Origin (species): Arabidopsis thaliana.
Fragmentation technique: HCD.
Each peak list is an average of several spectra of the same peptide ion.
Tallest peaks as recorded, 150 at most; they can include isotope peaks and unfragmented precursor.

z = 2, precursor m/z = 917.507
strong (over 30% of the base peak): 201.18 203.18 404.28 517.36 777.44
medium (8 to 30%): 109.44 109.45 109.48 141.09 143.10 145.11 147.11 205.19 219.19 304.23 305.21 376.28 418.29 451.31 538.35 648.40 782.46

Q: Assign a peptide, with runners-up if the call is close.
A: (itraq8)-VLMEMGSPFSK(itraq8)
Chance of being right: 0.99

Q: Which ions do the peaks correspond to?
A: 305.21 is whole tag; 376.28 is a1; 404.28 is b1; 451.31 is y1; 517.36 is b2; 538.35 is y2; 648.40 is b3; 777.44 is b4; 782.46 is y4

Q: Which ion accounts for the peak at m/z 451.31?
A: m/z 451.31 = y1; the last residue (K), charge 1+.

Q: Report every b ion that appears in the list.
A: b1, b2, b3 and b4.

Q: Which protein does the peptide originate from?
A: Glutamate--glyoxylate aminotransferase 1 (GGAT1, Q9LR30), residues 269 to 279.